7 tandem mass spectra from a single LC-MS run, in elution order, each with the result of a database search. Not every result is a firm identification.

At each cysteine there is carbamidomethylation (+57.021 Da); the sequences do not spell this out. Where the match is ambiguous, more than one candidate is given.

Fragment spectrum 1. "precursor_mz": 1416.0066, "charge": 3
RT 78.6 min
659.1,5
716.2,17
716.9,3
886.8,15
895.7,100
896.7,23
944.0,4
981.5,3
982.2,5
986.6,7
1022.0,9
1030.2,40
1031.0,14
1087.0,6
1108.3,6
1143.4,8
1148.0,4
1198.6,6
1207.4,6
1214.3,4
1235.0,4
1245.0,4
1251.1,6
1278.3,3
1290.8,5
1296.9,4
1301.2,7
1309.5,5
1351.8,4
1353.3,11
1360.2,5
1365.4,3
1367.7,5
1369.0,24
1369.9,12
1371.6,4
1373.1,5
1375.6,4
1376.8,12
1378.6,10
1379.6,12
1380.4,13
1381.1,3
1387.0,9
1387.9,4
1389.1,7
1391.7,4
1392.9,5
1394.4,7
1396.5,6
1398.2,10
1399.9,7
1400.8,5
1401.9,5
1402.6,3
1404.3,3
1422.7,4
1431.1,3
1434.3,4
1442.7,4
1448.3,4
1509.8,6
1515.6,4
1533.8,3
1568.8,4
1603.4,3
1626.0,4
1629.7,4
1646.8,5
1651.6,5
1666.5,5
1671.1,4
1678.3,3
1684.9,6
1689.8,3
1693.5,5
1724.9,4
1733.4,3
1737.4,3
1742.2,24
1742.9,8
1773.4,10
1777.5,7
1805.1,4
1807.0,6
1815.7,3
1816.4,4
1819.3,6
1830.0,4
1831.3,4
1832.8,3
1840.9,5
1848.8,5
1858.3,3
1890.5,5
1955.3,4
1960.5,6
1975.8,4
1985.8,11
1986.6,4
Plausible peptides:
- SNTGGQAFPQCVFDHWQILPGDPFDN[+0.9840]SSRPSQVVAETR (prob. 0.70)
- SNTGGQAFPQCVFDHWQILPGDPFDNSSRPSQVVAETR selected as M+1 (prob. 0.10)
- SNTGGQAFPQCVFDHWQ[+0.9840]ILPGDPFDNSSRPSQVVAETR (prob. 0.05)
- something unlisted (prob. 0.15)
Matched peaks (top candidate): 716.2: y13++, 895.7: y16++, 986.6: y9, 1022.0: y19-NH3++ or y19-H2O++, 1030.2: y19++, 1369.0: y24++, 1376.8: b13-H2O, 1387.0: y37+++, 1646.8: b15, 1742.2: y30++, 1832.8: b16, 1985.8: b36++

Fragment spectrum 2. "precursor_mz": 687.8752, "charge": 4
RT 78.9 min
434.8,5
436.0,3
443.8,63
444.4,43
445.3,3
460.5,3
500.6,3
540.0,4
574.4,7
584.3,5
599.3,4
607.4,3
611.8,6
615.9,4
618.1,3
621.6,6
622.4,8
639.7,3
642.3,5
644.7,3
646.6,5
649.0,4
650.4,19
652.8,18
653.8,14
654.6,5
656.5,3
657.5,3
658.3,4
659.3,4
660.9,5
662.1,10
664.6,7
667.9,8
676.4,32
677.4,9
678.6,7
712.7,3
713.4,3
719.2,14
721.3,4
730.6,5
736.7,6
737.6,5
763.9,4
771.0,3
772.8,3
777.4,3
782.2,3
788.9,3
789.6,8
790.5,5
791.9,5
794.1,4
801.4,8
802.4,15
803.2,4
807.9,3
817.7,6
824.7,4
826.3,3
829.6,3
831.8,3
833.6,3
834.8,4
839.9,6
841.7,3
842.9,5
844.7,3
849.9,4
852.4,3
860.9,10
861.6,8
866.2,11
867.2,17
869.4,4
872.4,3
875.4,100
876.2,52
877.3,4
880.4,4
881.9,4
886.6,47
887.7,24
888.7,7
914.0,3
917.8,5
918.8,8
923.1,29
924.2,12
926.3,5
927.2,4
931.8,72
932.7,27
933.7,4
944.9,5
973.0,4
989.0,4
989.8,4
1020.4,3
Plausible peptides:
- VTNTQIFQLQFHSGFIPLDTTVLK selected as M+1 (prob. 0.80)
- VTNTQIFQLQ[+0.9840]FHSGFIPLDTTVLK (prob. 0.10)
Matched peaks (top candidate): 443.8: y8++, 460.5: y4, 676.4: y6, 677.4: y6 isotope, 789.6: y7, 790.5: y7 isotope, 866.2: b15-H2O++, 875.4: b15++, 886.6: y8, 887.7: y8 isotope, 931.8: b16++

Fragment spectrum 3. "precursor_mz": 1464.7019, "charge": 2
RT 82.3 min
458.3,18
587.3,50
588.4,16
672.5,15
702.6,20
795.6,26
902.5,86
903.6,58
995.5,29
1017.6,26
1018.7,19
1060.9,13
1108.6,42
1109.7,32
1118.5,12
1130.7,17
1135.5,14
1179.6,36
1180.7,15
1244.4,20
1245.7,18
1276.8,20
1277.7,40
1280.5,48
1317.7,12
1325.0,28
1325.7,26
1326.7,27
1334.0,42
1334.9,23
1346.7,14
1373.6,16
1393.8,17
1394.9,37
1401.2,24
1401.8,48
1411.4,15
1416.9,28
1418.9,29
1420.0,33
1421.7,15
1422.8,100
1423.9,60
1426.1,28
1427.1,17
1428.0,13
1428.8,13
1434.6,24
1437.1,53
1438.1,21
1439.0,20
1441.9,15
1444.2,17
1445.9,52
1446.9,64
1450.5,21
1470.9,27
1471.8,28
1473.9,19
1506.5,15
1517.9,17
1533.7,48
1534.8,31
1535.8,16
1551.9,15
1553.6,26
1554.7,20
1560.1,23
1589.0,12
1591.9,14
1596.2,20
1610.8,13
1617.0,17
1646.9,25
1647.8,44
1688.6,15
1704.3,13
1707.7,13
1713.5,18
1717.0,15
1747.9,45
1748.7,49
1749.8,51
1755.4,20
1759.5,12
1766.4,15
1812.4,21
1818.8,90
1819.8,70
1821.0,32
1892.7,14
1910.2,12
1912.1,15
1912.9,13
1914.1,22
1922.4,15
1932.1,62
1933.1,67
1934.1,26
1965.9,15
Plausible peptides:
- YPNKYESIIATLCENLDSLDEPDAR selected as M+2 (prob. 0.99)
Matched peaks: 458.3: y4, 587.3: y5, 588.4: y5 isotope, 902.5: y8, 903.6: y8 isotope, 995.5: b8, 1017.6: y9, 1018.7: y9 isotope, 1108.6: b9, 1109.7: b9 isotope, 1130.7: y10, 1179.6: b10, 1180.7: b10 isotope, 1276.8: y22++, 1334.0: y23++, 1373.6: y12, 1393.8: b12, 1533.7: y13, 1534.8: y13 isotope, 1646.9: y14, 1747.9: y15, 1748.7: y15 isotope, 1818.8: y16, 1819.8: y16 isotope, 1932.1: y17, 1933.1: y17 isotope

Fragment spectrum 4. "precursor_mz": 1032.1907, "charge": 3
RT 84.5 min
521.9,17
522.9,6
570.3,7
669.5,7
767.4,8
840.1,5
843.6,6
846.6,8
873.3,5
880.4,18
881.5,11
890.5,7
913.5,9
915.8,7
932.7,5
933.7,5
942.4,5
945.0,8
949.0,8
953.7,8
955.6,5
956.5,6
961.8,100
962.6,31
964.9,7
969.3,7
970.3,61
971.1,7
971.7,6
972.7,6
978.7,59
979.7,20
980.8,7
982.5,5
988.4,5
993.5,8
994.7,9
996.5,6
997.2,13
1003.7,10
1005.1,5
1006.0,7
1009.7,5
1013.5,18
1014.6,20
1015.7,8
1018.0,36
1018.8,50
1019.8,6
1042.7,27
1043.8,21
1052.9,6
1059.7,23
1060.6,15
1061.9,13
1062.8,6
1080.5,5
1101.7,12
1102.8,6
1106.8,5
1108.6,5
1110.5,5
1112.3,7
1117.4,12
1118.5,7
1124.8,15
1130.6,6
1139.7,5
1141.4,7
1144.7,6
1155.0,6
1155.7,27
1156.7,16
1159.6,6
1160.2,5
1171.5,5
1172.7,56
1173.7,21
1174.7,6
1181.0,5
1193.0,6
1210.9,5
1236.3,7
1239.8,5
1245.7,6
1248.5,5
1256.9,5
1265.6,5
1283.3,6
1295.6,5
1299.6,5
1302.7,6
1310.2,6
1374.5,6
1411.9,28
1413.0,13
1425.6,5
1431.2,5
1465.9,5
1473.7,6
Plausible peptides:
- YQALGAELNVLPFCSQFIPM[+15.9949]EVINAPR selected as M+1 (prob. 0.85)
- something unlisted (prob. 0.15)
Matched peaks: 521.9: y9++, 570.3: y5, 669.5: y6, 846.6: b8, 961.8: y16++, 970.3: b17++, 1018.0: y17++, 1042.7: y9, 1043.8: y9 isotope, 1059.7: b10, 1060.6: b10 isotope, 1124.8: y19++, 1155.7: y10, 1156.7: y10 isotope, 1172.7: b11, 1173.7: b11 isotope, 1245.7: y21++, 1302.7: y11, 1411.9: b25++, 1465.9: y26++

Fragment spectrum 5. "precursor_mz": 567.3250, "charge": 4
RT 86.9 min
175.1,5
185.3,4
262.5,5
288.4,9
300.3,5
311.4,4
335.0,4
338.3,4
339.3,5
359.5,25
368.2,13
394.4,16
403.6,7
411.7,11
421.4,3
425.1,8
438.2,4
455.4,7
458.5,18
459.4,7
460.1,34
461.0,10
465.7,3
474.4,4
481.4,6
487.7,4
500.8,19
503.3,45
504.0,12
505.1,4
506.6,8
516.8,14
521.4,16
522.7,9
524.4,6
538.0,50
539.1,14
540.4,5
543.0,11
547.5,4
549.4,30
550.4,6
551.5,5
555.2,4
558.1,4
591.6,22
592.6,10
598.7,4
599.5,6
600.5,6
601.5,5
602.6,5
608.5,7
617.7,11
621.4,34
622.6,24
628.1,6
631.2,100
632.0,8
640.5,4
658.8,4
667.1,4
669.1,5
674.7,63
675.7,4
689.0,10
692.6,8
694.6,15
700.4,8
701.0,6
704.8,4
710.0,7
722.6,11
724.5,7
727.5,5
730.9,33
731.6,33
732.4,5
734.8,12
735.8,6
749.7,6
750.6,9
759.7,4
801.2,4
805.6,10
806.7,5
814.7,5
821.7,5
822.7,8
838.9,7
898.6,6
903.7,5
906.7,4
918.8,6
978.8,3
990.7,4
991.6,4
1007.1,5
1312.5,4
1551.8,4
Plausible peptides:
- LAPPLVTLLSGEPEVQYVALR selected as M+1 (prob. 0.80)
- LAPPLVTLLSGEPEVQ[+0.9840]YVALR (prob. 0.05)
- something unlisted (prob. 0.15)
Matched peaks (top candidate): 185.3: b2, 288.4: y2, 359.5: y3, 425.1: y7++, 458.5: y4, 459.4: y4 isotope, 460.1: b9++, 474.4: b5-H2O, 503.3: b10++, 538.0: y9++, 591.6: b6, 592.6: b6 isotope, 602.6: y10++, 621.4: y5, 631.2: y11++, 674.7: y12++, 692.6: b7, 730.9: y13++, 749.7: y6, 805.6: b8, 806.7: b8 isotope, 918.8: b9

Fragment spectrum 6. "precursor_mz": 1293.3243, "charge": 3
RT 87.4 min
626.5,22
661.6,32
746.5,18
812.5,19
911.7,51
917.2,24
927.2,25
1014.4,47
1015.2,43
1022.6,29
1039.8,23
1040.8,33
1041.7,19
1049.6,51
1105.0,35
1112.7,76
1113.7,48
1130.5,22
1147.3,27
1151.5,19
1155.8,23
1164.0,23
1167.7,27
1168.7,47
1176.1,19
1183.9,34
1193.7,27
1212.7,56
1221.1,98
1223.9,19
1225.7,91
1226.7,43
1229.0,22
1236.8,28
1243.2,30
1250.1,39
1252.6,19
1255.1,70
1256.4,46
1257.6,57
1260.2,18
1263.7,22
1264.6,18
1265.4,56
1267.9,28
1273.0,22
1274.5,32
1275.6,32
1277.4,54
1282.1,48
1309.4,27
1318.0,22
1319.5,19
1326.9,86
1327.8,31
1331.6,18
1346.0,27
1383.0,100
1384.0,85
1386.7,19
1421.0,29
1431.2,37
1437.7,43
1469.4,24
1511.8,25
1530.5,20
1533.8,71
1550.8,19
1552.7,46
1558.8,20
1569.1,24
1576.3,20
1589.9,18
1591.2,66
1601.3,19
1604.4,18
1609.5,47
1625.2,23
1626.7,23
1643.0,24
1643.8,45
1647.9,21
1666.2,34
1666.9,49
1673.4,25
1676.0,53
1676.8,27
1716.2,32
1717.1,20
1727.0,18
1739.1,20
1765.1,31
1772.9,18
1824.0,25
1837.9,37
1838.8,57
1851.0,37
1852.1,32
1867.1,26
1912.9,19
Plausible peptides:
- VAEQVGIDKGDIPDLTQ[+0.9840]APSSLMETLEQHLNTLEGK (prob. 0.70)
- VAEQVGIDKGDIPDLTQAPSSLMETLEQHLNTLEGK selected as M+1 (prob. 0.05)
- something unlisted (prob. 0.25)
Matched peaks (top candidate): 661.6: y6, 812.5: b8, 911.7: y8, 1014.4: y18++, 1022.6: y9-NH3, 1039.8: y9, 1049.6: y19++, 1112.7: b11, 1113.7: b11 isotope, 1168.7: y10, 1225.7: b12, 1226.7: b12 isotope, 1383.0: y12, 1437.7: b14, 1511.8: y13, 1533.8: y28++, 1550.8: b15, 1609.5: b30++, 1643.0: y14, 1647.9: y30++, 1837.9: b34++

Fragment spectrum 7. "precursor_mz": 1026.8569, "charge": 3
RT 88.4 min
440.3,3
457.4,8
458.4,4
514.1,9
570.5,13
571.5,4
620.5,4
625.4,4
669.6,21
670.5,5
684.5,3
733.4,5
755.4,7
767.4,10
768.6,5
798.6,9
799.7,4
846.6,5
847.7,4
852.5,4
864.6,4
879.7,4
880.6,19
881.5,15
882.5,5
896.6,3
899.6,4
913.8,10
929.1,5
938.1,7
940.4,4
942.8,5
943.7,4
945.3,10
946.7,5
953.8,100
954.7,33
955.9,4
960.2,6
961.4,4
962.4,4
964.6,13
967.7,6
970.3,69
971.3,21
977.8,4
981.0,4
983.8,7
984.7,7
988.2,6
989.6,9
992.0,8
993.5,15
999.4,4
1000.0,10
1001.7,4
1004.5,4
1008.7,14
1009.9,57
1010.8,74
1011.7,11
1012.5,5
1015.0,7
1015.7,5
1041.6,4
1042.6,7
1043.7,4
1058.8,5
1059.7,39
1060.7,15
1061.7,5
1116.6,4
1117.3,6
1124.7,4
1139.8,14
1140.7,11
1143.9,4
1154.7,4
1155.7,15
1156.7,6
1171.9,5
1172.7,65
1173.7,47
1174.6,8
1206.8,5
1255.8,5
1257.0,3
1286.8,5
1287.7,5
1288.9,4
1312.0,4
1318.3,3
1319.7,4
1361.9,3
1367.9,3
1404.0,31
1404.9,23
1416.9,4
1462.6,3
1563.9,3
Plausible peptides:
- YQALGAELNVLPFCSQFIPMEVINAPR selected as M+1 (prob. 0.45)
- YQALGAELNVLPFCSQ[+0.9840]FIPMEVINAPR (prob. 0.30)
- YQALGAELN[+0.9840]VLPFCSQFIPMEVINAPR (prob. 0.10)
- something unlisted (prob. 0.15)
Matched peaks (top candidate): 457.4: y4, 514.1: y9++, 570.5: y5, 571.5: y5 isotope, 669.6: y6, 670.5: y6 isotope, 733.4: b7, 798.6: y7, 799.7: y7 isotope, 846.6: b8, 953.8: y16++, 970.3: b17++, 1008.7: y9-H2O, 1009.9: y17++, 1041.6: b10-H2O, 1042.6: b10-NH3, 1043.7: b10-NH3 isotope, 1059.7: b10 or y18++, 1139.8: y10, 1154.7: b11-H2O, 1155.7: b11-NH3, 1156.7: b11-NH3 isotope, 1172.7: b11, 1173.7: b11 isotope, 1286.8: y11, 1287.7: y11 isotope, 1404.0: b25++, 1416.9: b13

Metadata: Derived from Mus musculus. Conditions of this sample: run type: fraction series; material: brain; extract: whole proteome, in-gel tryptic digest; fraction: 5. The digesting enzyme was trypsin. Which instrument and fragmentation? LTQ Orbitrap and CID. Fragments were measured at unit resolution, so match them within 0.5 m/z.